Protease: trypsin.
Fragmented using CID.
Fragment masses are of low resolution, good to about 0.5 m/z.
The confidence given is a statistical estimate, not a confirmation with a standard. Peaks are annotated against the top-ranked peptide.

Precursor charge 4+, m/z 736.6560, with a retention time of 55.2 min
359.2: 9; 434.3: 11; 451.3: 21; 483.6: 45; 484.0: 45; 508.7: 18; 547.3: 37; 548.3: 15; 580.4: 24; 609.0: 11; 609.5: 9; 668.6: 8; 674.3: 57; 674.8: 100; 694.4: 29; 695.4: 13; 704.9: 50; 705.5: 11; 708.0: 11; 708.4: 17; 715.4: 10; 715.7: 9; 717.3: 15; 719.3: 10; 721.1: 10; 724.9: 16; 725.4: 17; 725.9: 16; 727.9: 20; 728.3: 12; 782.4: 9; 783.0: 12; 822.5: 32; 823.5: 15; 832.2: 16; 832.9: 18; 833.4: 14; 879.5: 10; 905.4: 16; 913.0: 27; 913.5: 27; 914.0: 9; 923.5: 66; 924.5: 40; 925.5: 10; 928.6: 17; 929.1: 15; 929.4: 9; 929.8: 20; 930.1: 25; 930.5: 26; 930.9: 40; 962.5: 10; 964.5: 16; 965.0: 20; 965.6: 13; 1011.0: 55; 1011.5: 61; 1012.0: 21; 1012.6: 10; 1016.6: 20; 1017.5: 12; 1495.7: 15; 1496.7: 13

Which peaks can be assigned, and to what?
451.3 y1 +K[TMTpro], 580.4 y2 +E, 717.3 y3 +H, 359.2 y3++, 1016.6 y6 +PTT, 508.7 y6++, 724.9 y7++ +K[TMTpro], 782.4 y8++ +D, 832.9 y9++ +T, 913.0 y10++ +C[Carbamidomethyl], 609.0 y10+++, 962.5 y11++ +V, 1011.5 y12++ +P, 674.8 y12+++, 434.3 b1 +[TMTpro]-E, 547.3 b2 +L, 694.4 b3 +F, 822.5 b4 +Q, 923.5 b5 +T, 1495.7 b10, 965.0 b11++ +K[TMTpro], 548.3 b2 isotope, 695.4 b3 isotope, 823.5 b4 isotope, 924.5 b5 isotope, 1017.5 y6 isotope, 1496.7 b10 isotope

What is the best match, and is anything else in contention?
[TMTpro]-ELFQTPVC[Carbamidomethyl]TDK[TMTpro]PTTHEK[TMTpro], 0.99

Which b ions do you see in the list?
b1, b2, b3, b4, b5, b10 and b11.

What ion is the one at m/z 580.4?
m/z 580.4 is y2: the last 2 residues (EK), charge 1+.

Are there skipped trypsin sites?
No missed sites.

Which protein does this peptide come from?
Proliferation marker protein Ki-67 (MKI67, P46013), residues 1472 to 1488.